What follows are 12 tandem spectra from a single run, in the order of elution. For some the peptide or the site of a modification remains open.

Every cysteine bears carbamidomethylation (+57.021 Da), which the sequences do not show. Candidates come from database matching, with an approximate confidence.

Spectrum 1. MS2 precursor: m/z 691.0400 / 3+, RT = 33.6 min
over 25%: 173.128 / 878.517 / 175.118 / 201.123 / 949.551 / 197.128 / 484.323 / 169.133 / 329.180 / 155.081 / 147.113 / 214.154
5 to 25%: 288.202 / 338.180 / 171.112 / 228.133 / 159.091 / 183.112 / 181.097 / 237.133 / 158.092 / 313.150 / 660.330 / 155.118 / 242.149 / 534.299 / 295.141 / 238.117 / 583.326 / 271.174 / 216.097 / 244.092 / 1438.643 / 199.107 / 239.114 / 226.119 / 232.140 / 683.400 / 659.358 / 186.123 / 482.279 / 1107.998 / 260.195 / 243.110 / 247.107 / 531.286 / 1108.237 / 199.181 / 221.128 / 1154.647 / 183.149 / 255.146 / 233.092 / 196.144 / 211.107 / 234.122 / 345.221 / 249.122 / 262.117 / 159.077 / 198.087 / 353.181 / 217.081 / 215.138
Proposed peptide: TVQLYGPTNFAPVVTHVAR at M+1
Est. probability: 90%
Could also be: none in contention
Source protein: Copine-5 (CPNE5, Q9HCH3) | Position in protein: 425-443
Peak annotations: y1 at 175.118; y3 at 345.221; y4 at 482.279; y5 at 583.326; y8 at 878.517; y9 at 949.551; b2 at 201.123; b3 at 329.180; y1-NH3 at 158.092; b2-H2O at 183.112; a2 at 173.128; int GP at 155.081; int PV-CO at 169.133; int VA at 171.112; int PT-H2O at 181.097; int PV at 197.128; int TN-H2O at 198.087; int PT at 199.107; int QL-CO at 214.154; int TN at 216.097; int VQ at 228.133; int NF-CO at 234.122; int HV at 237.133; int TH at 239.114; int QL at 242.149; int NF at 262.117; int PTN-H2O at 295.141; int PTN at 313.150; int VTH at 338.180; int PVVTH at 534.299

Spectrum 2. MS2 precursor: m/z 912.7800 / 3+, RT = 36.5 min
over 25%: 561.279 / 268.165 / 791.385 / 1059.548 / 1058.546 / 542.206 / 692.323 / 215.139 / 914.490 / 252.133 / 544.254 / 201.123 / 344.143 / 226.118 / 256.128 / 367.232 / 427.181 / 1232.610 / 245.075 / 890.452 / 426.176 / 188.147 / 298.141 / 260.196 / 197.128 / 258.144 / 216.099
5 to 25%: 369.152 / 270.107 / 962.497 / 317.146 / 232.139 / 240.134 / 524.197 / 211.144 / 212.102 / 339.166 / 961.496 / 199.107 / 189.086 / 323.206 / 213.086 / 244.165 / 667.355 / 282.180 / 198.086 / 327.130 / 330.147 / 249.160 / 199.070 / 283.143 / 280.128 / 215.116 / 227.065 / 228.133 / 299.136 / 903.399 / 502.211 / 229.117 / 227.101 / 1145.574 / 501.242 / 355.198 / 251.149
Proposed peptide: TITSQWKEEDATLSSPAVVMPTMGR at M+1
Est. probability: 85%
Could also be: none in contention
Source protein: Methylmalonate-semialdehyde/malonate-semialdehyde dehydrogenase [acylating], mitochondrial (ALDH6A1, Q02252) | Position in protein: 511-535
Peak annotations: y2 at 232.139; y5 at 561.279; y6 at 692.323; y7 at 791.385; y8 at 890.452; y9 at 961.496; y10 at 1058.546; y11 at 1145.574; y12 at 1232.610; b2 at 215.139; y2-NH3 at 215.116; y5-NH3 at 544.254; b2-H2O at 197.128; int SPA at 256.128; int PAV at 268.165; int TSQ-H2O at 299.136; int TSQ at 317.146; int MPT at 330.147; int SPAV at 355.198; int PAVV at 367.232; int KEED at 502.211; y9 isotope at 962.497; y10 isotope at 1059.548

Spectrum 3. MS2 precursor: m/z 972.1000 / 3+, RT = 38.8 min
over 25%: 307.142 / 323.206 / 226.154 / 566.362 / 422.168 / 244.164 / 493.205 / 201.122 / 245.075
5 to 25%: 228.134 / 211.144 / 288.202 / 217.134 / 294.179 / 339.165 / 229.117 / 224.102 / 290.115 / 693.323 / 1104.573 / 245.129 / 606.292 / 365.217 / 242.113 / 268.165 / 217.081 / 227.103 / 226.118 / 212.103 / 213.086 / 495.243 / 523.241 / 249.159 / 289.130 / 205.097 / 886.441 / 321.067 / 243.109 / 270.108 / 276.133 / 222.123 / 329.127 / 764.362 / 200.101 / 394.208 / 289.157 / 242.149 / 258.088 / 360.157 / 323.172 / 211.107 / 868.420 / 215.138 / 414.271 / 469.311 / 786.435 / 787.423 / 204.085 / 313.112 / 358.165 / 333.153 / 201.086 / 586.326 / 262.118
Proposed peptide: AAFGQGSGPIMLDEVQ[Deamidated]CTGTEASLADCK
Est. probability: 45%
Could also be: AAFGQGSGPIMLDEVQCTGTEASLADCK at M+1, 40%
Deamidation and a 13C precursor both add about 1 Da.
Source protein: Galectin-3-binding protein (LGALS3BP, Q08380) | Position in protein: 77-104
Peak annotations for the leading candidate: y2 at 307.142; y3 at 422.168; y4 at 493.205; y5 at 606.292; y6 at 693.323; y7 at 764.362; b10 at 886.441; y2-H2O at 289.130; y2-NH3 at 290.115; b10-H2O at 868.420; int SGP-H2O at 224.102; int SGP at 242.113; int GQG at 243.109; int GPI at 268.165; int AFG at 276.133; int FGQ at 333.153; int MLD at 360.157

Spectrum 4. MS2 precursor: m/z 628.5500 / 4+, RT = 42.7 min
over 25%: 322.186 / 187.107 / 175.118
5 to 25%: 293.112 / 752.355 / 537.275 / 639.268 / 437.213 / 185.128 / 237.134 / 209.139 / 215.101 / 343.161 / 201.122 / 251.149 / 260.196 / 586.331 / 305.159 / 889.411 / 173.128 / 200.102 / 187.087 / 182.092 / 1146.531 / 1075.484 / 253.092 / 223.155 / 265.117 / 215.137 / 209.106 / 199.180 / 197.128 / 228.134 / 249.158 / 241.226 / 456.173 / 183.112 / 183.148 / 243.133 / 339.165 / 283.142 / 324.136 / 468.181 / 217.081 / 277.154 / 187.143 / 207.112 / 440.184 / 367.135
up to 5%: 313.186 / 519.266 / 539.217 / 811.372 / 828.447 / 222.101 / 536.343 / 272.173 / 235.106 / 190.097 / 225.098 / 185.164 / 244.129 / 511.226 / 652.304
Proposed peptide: DVQALWTNDHALAWHLSDDFR at M+1
Est. probability: 90%
Could also be: none in contention
Source protein: Sushi domain-containing protein 2 (SUSD2, Q9UGT4) | Position in protein: 262-282
Peak annotations: y1 at 175.118; y2 at 322.186; y3 at 437.213; y5 at 639.268; y6 at 752.355; y7 at 889.411; y8 at 1075.484; y9 at 1146.531; b2 at 215.101; b3 at 343.161; y2-NH3 at 305.159; a2 at 187.107; int LS-CO at 173.128; int LS-H2O at 183.112; int AL at 185.128; int QA at 200.102; int LS at 201.122; int HL-CO at 223.155; int DH-CO at 225.098; int VQ at 228.134; int HL at 251.149; int DH at 253.092; int QAL at 313.186; int NDH at 367.135; int TNDH at 468.181

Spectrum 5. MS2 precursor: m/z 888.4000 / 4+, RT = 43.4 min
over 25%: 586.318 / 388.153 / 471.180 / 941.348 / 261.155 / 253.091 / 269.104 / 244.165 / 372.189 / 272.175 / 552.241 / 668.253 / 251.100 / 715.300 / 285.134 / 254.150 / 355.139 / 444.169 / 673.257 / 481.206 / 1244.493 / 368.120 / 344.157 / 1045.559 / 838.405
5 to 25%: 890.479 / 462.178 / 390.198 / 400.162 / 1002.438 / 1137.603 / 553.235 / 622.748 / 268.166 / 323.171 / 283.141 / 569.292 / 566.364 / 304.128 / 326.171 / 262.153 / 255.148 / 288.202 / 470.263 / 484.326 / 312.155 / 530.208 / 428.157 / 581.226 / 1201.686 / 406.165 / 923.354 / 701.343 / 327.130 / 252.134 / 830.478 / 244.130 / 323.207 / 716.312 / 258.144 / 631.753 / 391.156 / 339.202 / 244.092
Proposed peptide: HMHFDGTDYGTLLSQQMGMVYALDHDPVENK at M+1
Est. probability: 90%
Could also be: none in contention
Source protein: Pro-epidermal growth factor (EGF, P01133) | Position in protein: 495-525
Peak annotations: y2 at 261.155; y3 at 390.198; y5 at 586.318; y6 at 701.343; y7 at 838.405; b2 at 269.104; b3 at 406.165; b4 at 553.235; b5 at 668.253; b8 at 941.348; b8++ at 471.180; b10++ at 581.226; b11++ at 631.753; y2-NH3 at 244.130; y3-H2O at 372.189; y5-NH3 at 569.292; b2-H2O at 251.100; b3-H2O at 388.153; b8-H2O at 923.354; b8-H2O++ at 462.178; b11-H2O at 1244.493; b11-H2O++ at 622.748; int EN at 244.092; int DH at 253.091; int HF at 285.134; int DPV at 312.155; int PVE at 326.171; int SQQ at 344.157; int DHD at 368.120; int HFD at 400.162; int LDHD at 481.206

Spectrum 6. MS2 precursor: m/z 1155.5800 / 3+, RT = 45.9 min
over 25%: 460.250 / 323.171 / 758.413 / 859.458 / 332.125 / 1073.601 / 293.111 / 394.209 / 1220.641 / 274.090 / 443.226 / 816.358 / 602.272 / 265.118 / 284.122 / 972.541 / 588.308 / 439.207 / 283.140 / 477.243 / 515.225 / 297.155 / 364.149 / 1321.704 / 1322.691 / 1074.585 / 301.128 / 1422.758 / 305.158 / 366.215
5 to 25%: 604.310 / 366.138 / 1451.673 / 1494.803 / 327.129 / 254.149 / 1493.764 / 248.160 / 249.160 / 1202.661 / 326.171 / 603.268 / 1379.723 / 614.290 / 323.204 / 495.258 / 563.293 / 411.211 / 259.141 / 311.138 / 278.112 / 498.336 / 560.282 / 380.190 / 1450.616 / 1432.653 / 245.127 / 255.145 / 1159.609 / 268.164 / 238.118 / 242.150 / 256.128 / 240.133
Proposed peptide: YEALGTPGFHYVDVVPPQ[Deamidated]ATTFTLTGLQPSTR
Est. probability: 55%
Could also be: YEALGTPGFHYVDVVPPQATTFTLTGLQPSTR at M+1, 35%
Deamidation and a 13C precursor both add about 1 Da.
Source protein: Nephrin (NPHS1, O60500) | Position in protein: 977-1008
Peak annotations for the leading candidate: y4 at 460.250; y5 at 588.308; y7 at 758.413; y8 at 859.458; y9 at 972.541; y10 at 1073.601; y12 at 1321.704; y13 at 1422.758; b2 at 293.111; b3 at 364.149; y2-NH3 at 259.141; y4-NH3 at 443.226; y11-H2O at 1202.661; b13-H2O at 1432.653; a2 at 265.118; int GTP-H2O at 238.118; int LQ at 242.150; int GTP at 256.128; int HY at 301.128; int PGFH at 439.207; int HYVD at 515.225; int PGFHY at 602.272

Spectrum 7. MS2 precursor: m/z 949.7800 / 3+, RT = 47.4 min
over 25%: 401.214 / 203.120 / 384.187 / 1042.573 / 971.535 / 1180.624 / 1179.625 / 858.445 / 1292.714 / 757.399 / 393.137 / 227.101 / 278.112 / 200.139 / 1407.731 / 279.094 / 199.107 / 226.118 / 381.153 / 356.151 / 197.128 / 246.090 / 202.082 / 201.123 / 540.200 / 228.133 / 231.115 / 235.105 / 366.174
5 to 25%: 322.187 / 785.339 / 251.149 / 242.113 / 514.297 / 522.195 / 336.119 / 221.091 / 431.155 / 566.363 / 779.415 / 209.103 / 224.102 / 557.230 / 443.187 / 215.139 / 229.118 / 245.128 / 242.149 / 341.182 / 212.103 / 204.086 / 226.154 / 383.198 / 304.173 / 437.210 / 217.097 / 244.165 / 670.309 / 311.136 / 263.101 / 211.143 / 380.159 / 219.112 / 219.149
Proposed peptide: VMGGYDFPGSN[Deamidated]SNIDLHALTGWIPER
Est. probability: 45%
Could also be: VMGGYDFPGSNSN[Deamidated]IDLHALTGWIPER, 40%
The doubt is over which residue is modified.
Source protein: Calpain-7 (CAPN7, Q9Y6W3) | Position in protein: 382-407
Peak annotations for the leading candidate: y3 at 401.214; y4 at 514.297; y6 at 757.399; y7 at 858.445; y8 at 971.535; y9 at 1042.573; y10 at 1179.625; y11 at 1292.714; y12 at 1407.731; b2 at 231.115; y3-H2O at 383.198; y3-NH3 at 384.187; a2 at 203.120; int PGS-H2O at 224.102; int PGS at 242.113; int MGG at 246.090; int GGY at 278.112; int LHA at 322.187; int GYD at 336.119; int DLH at 366.174; int GGYD at 393.137; y10 isotope at 1180.624

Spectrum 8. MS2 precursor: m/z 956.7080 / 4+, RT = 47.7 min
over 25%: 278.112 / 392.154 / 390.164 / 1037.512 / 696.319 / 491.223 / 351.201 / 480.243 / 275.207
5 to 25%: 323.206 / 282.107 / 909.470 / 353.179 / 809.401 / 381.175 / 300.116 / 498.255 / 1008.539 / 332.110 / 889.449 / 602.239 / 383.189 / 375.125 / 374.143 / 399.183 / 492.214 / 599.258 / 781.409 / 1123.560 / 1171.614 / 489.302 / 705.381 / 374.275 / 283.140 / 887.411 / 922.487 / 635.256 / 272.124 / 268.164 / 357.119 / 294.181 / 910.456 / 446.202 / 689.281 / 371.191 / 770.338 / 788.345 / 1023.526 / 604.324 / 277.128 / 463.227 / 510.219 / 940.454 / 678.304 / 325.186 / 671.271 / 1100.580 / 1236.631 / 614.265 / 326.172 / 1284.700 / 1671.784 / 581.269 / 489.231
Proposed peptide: NYNVPYEPDSVVMAEAPPGVETDLIDVGFTDDVKK
Est. probability: 90%
Could also be: none in contention
Source protein: IST1 homolog (IST1, P53990) | Position in protein: 172-206
Peak annotations: y2 at 275.207; y3 at 374.275; y4 at 489.302; y5 at 604.324; y6 at 705.381; y8 at 909.470; y9 at 1008.539; y10 at 1123.560; y11 at 1236.631; b2 at 278.112; b3 at 392.154; b4 at 491.223; b3-H2O at 374.143; b3-NH3 at 375.125; a4 at 463.227; int AEA at 272.124; int PDS-H2O at 282.107; int PDS at 300.116; int TDD at 332.110; int PPGV at 351.201; int PGVE at 383.189; int PYE at 390.164; int PDSV at 399.183; int PPGVE at 480.243; int VPYE at 489.231; int PDSVV at 498.255; int PYEPDS at 689.281

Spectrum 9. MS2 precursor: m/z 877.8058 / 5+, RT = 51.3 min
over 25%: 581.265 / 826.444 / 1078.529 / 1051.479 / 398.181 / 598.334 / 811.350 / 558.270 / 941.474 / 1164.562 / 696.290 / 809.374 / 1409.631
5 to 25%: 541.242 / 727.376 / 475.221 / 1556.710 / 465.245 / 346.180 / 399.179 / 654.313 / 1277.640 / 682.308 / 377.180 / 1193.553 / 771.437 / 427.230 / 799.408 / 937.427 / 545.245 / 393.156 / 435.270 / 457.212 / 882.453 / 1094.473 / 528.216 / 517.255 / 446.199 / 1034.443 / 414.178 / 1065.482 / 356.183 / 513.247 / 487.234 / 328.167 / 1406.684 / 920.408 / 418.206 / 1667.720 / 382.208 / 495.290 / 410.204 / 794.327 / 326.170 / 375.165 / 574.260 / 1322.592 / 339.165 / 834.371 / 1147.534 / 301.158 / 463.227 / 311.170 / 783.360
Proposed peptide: MAGLNAIQTYVPWNFHEPWPGQYQFSEDHDVEYFLR
Est. probability: 90%
Could also be: none in contention
Source protein: Beta-galactosidase (GLB1, P16278) | Position in protein: 74-109
Peak annotations: y3 at 435.270; y4 at 598.334; y5 at 727.376; y6 at 826.444; y7 at 941.474; y8 at 1078.529; y9 at 1193.553; y10 at 1322.592; y11 at 1409.631; y12 at 1556.710; y17++ at 1065.482; b5 at 487.234; b6 at 558.270; b8 at 799.408; y13-NH3 at 1667.720; y13-NH3++ at 834.371; b6-NH3 at 541.242; b9-H2O at 882.453; int PWN at 398.181; int NFH at 399.179; int FHE at 414.178; int NAIQ at 427.230; int NFHE at 528.216; int PGQYQ at 574.260; int PWNFH at 682.308; int PWNFHE at 811.350

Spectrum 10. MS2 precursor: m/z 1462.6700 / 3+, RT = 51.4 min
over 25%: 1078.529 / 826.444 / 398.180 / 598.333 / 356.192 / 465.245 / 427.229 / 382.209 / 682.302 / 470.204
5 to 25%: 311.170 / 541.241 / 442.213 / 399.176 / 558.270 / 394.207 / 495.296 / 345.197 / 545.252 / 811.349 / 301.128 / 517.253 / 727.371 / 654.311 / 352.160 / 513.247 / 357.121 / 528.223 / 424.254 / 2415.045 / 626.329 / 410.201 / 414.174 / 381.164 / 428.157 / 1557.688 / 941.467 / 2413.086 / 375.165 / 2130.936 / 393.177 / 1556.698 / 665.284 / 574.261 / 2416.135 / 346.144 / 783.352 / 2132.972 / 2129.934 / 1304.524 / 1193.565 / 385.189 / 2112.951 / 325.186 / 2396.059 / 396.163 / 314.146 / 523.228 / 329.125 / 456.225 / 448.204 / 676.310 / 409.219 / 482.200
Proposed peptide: MAGLNAIQTYVPWNFHEPWPGQYQFSEDHDVEYFLR at M+1
Est. probability: 45%
Could also be: MAGLNAIQTYVPWN[Deamidated]FHEPWPGQYQFSEDHDVEYFLR, 25%; MAGLNAIQ[Deamidated]TYVPWNFHEPWPGQYQFSEDHDVEYFLR, 15%
Source protein: Beta-galactosidase (GLB1, P16278) | Position in protein: 74-109
Peak annotations for the leading candidate: y4 at 598.333; y5 at 727.371; y6 at 826.444; y7 at 941.467; y8 at 1078.529; y9 at 1193.565; y12 at 1556.698; y17 at 2129.934; y19 at 2413.086; b6 at 558.270; y19-NH3 at 2396.059; b5-NH3 at 470.204; b6-NH3 at 541.241; int HDV at 352.160; int AGLN at 356.192; int QTY-H2O at 375.165; int QTY at 393.177; int FHE-H2O at 396.163; int PWN at 398.180; int NFH at 399.176; int FHE at 414.174; int NAIQ at 427.229; int PWNF at 545.252; int PGQYQ at 574.261; int PWNFHE at 811.349; y17 isotope at 2130.936

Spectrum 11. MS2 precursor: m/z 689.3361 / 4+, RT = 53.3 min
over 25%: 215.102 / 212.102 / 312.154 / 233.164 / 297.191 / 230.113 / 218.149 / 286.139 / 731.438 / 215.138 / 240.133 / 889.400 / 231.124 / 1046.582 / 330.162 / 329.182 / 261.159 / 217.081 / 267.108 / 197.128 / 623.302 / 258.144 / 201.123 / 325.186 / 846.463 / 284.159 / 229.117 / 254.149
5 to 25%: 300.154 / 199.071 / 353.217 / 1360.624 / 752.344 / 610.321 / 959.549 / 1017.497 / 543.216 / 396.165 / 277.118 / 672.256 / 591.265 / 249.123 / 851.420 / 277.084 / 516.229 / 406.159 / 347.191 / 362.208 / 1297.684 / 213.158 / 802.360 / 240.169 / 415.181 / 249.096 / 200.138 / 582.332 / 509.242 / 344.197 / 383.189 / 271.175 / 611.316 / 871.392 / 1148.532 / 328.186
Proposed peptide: GATIVDALDTLFIM[Oxidation]EMKHEFEEAK
Est. probability: 85%
Could also be: GATIVDALDTLFIMEM[Oxidation]KHEFEEAK, 5%
The doubt is over which residue is modified.
Source protein: Mannosyl-oligosaccharide 1,2-alpha-mannosidase IA (MAN1A1, P33908) | Position in protein: 238-261
Peak annotations for the leading candidate: y2 at 218.149; y3 at 347.191; y5 at 623.302; y5++ at 312.154; y6 at 752.344; y7 at 889.400; y8 at 1017.497; y9 at 1148.532; b3 at 230.113; y2-H2O at 200.138; y2-NH3 at 201.123; y3-H2O at 329.182; y3-NH3 at 330.162; y7-H2O at 871.392; y11-CH4SO at 1360.624; b3-H2O at 212.102; b4-H2O at 325.186; b7-H2O at 610.321; int VDA at 286.139; int DAL at 300.154; int IVD at 328.186; int TLF-H2O at 344.197; int TLF at 362.208; int EFE at 406.159; int DALD at 415.181; int HEFE at 543.216

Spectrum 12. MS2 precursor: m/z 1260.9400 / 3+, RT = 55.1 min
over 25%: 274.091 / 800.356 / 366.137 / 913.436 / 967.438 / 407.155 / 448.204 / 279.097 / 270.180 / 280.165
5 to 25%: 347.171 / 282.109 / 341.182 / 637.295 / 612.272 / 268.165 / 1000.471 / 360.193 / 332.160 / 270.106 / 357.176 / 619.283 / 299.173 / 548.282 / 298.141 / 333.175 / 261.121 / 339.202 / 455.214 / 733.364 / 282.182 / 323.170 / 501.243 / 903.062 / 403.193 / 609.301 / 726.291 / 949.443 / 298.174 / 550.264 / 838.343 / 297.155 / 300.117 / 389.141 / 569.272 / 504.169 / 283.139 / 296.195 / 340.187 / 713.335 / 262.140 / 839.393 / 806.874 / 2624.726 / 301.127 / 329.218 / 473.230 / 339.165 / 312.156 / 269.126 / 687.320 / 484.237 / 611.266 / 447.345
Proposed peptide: SPDSLHYISPN[Deamidated]GVNEYLTALWSVGLVIQDYDADK
Est. probability: 65%
Could also be: SPDSLHYISPNGVN[Deamidated]EYLTALWSVGLVIQDYDADK, 20%
The doubt is over which residue is modified.
Source protein: Copine-3 (CPNE3, O75131) | Position in protein: 307-340
Peak annotations for the leading candidate: y2 at 262.140; y3 at 333.175; y4 at 448.204; y5 at 611.266; y6 at 726.291; y8 at 967.438; b3 at 300.117; b6 at 637.295; b7 at 800.356; b8 at 913.436; b9 at 1000.471; b3-H2O at 282.109; b6-H2O at 619.283; a6 at 609.301; int PN[Deamidated]G at 270.106; int VGL at 270.180; int ISP-H2O at 280.165; int ISP at 298.174; int IQD at 357.176; int NEY at 407.155; int SLHY at 501.243; int PDSLH at 550.264

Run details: Sample origin: Homo sapiens. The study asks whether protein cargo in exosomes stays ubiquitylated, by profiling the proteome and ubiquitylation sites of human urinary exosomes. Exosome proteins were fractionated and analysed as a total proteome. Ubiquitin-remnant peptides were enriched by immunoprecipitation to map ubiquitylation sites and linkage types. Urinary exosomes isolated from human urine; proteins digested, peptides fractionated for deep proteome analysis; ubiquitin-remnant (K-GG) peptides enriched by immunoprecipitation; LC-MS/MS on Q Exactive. Sample details: material: urinary exosomes. The proteins underwent trypsin digestion. The technique used to fragment the peptides was HCD.